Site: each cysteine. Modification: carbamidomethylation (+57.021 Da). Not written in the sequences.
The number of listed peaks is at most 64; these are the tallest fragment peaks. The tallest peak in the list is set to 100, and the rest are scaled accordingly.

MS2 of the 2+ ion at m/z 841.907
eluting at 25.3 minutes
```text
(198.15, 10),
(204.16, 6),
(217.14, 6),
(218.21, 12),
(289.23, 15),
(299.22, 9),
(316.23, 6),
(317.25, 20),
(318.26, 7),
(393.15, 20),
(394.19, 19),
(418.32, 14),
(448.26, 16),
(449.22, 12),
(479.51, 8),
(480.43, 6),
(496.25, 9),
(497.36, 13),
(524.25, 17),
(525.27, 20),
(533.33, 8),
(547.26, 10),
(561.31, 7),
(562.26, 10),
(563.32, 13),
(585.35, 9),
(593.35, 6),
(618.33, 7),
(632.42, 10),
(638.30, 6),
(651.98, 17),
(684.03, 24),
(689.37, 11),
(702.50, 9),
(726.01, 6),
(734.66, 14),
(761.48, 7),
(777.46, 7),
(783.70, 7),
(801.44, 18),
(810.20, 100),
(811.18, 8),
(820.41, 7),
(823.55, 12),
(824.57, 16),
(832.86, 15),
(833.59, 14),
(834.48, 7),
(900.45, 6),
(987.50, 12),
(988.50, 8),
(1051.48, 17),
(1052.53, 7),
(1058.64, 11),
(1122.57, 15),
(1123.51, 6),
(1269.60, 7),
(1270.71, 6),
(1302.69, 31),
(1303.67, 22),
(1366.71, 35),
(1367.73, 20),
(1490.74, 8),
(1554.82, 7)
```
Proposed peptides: {"KSTPFASQM(+15.99)AAEEAAK": "99%"}
Calculated mass: 1681.7981 Da; Share of listed intensity explained: 37%; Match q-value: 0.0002; Observed mass: 1681.799 Da
Fragment ions: {"1366.71": "y(13)", "684.03": "y(13) 2+", "1367.73": "y(13) isotope", "317.25": "b(3)", "1051.48": "y(10)", "289.23": "y(3) or a(3)", "832.86": "prec-H2O 2+", "1122.57": "y(11)", "418.32": "y(4)", "734.66": "y(14) 2+", "218.21": "y(2)", "689.37": "y(7)", "198.15": "b(2)-H2O", "547.26": "y(5)", "632.42": "b(6)", "299.22": "b(3)-H2O", "702.50": "b(7)-NH3", "533.33": "a(5)", "1269.60": "y(12)", "561.31": "b(5)", "1052.53": "y(10) isotope", "1554.82": "y(15)", "618.33": "y(6)", "1123.51": "y(11) isotope", "1270.71": "y(12) isotope"}

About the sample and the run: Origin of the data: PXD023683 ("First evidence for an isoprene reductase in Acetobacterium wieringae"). Digestion: trypsin. The instrument in this experiment was Orbitrap Fusion Lumos; ions were fragmented by HCD. The fragment scans are low resolution (about ±0.5 m/z).